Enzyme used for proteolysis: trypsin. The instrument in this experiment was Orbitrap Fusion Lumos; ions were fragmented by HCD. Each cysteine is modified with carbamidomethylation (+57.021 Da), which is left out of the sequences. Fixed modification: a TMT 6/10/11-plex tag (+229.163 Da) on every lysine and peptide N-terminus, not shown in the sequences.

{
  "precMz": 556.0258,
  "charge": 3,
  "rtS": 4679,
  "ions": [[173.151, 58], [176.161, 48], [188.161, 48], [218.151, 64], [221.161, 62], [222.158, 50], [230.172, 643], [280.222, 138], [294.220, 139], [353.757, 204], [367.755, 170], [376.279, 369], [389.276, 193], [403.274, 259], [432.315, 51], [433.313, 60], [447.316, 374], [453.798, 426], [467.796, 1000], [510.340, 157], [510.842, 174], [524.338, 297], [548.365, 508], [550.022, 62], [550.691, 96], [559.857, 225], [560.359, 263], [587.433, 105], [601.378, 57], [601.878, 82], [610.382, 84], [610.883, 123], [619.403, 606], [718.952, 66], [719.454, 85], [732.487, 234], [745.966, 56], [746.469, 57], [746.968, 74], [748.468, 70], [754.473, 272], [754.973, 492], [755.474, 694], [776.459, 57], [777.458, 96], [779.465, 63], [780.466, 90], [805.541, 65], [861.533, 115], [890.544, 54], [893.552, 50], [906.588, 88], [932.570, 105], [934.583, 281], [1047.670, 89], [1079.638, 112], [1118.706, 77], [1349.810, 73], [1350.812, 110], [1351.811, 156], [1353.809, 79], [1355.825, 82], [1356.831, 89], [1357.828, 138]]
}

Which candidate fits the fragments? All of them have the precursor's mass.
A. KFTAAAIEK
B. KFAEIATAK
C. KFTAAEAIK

Choice B, KFAEIATAK. A count of matched b and y ions gives 8 for A, 20 for B and 8 for C.

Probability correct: 99%
Identified fragments:
467.796	b4^2+
230.172	intact tag
619.403	y4
548.365	y3
447.316	y2
376.279	y1
524.338	b5^2+
934.583	b4
560.359	b6^2+ isotope
403.274	b3^2+
732.487	y5
559.857	b6^2+
367.755	b2^2+
294.220	b1^2+
610.883	b7^2+ isotope
861.533	y6
1079.638	y8
587.433	b1
932.570	y7
1047.670	b5
906.588	a4
610.382	b7^2+
601.878	b7-H2O^2+ isotope
1118.706	b6
805.541	b3
550.022	p-H2O^3+
601.378	b7-H2O^2+